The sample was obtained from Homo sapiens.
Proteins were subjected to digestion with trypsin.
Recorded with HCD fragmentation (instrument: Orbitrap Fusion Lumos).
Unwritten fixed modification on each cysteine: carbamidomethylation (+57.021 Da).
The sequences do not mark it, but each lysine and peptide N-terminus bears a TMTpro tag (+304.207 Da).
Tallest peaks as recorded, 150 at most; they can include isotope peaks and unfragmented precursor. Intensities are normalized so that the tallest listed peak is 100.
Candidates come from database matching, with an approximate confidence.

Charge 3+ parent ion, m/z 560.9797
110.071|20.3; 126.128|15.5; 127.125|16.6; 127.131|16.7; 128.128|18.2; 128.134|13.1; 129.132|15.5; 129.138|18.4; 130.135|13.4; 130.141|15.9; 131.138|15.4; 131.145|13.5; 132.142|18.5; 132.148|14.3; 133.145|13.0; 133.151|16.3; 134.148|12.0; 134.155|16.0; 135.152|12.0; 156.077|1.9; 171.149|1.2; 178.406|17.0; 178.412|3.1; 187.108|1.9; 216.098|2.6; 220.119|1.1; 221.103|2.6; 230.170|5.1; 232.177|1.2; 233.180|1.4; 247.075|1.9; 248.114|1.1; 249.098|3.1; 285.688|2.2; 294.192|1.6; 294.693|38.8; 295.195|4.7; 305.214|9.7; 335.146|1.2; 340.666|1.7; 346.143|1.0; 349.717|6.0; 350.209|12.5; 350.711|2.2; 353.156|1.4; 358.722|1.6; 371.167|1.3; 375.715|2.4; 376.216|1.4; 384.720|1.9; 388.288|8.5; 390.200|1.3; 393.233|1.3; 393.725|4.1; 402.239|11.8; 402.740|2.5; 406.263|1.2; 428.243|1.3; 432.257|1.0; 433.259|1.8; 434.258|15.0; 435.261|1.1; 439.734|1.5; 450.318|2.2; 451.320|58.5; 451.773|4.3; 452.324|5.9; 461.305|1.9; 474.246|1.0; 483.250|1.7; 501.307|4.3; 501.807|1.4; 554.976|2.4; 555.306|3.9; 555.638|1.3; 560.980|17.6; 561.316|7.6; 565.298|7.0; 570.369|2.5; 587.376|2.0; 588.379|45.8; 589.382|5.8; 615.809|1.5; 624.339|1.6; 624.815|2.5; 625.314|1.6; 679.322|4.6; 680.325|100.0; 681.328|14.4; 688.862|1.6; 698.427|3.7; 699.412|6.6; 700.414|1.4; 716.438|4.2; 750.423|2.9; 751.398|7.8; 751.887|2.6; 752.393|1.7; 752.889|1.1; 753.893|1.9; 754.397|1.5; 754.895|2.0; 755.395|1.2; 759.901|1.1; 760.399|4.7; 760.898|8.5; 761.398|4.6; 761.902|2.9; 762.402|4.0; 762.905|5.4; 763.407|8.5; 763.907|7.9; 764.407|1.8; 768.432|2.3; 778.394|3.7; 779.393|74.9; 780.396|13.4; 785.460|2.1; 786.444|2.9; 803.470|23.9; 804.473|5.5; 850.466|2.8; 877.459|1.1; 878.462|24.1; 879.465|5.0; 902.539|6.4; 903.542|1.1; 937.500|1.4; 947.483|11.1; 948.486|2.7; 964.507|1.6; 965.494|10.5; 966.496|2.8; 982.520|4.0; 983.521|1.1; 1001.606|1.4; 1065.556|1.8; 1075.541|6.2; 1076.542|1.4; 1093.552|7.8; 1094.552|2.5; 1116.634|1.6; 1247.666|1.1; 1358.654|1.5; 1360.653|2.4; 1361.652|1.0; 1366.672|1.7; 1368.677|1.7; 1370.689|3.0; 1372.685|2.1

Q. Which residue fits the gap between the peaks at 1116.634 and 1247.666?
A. The observed gap, 131.032, agrees with the residue mass of methionine (M), 131.040.

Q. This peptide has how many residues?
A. The peptide has 9 residues.

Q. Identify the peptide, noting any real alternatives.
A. EMDVVSQHK (very high)

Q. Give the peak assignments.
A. 110.071 imm H, 126.128 tag reporter, 127.125 tag reporter, 127.131 tag reporter, 128.128 tag reporter, 128.134 tag reporter, 129.132 tag reporter, 129.138 tag reporter, 130.135 tag reporter, 130.141 tag reporter, 131.138 tag reporter, 131.145 tag reporter, 132.142 tag reporter, 132.148 tag reporter, 133.145 tag reporter, 133.151 tag reporter, 134.148 tag reporter, 134.155 tag reporter, 135.152 tag reporter, 187.108 internal VS, 216.098 internal SQ, 247.075 internal MD, 294.693 y2++, 295.195 y2++ isotope, 305.214 tag ion, 335.146 internal SQH-H2O, 346.143 internal MDV, 350.209 y3-NH3++, 350.711 y3-NH3++ isotope, 353.156 internal SQH, 358.722 y3++, 393.233 y4-H2O++, 393.725 y4-NH3++, 402.239 y4++, 402.740 y4++ isotope, 406.263 a1, 434.258 b1, 435.261 b1 isotope, 451.320 y1, 451.773 y5++, 452.324 y1 isotope, 501.307 y6++, 501.807 y6++ isotope, 554.976 prec-H2O+++, 555.306 prec-NH3+++, 555.638 prec-NH3+++ isotope, 560.980 prec+++, 561.316 prec+++ isotope, 565.298 b2, 570.369 y2-H2O, 588.379 y2, 589.382 y2 isotope, 615.809 b8++, 624.339 y8++, 680.325 b3, 681.328 b3 isotope, 698.427 y3-H2O, 699.412 y3-NH3, 700.414 y3-NH3 isotope, 716.438 y3, 751.398 a4, 779.393 b4, 780.396 b4 isotope, 785.460 y4-H2O, 786.444 y4-NH3, 803.470 y4, 804.473 y4 isotope, 850.466 a5, 878.462 b5, 879.465 b5 isotope, 902.539 y5, 903.542 y5 isotope, 937.500 a6, 947.483 b6-H2O, 948.486 b6-H2O isotope, 965.494 b6, 966.496 b6 isotope, 1001.606 y6, 1065.556 a7, 1075.541 b7-H2O, 1076.542 b7-H2O isotope, 1093.552 b7, 1094.552 b7 isotope, 1116.634 y7, 1247.666 y8

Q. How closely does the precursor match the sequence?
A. By calculation the m/z is 560.9793, which means an error of +0.6 ppm.

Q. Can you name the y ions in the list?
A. y1, y2, y3, y4, y5, y6, y7 and y8.

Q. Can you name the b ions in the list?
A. b1, b2, b3, b4, b5, b6, b7 and b8.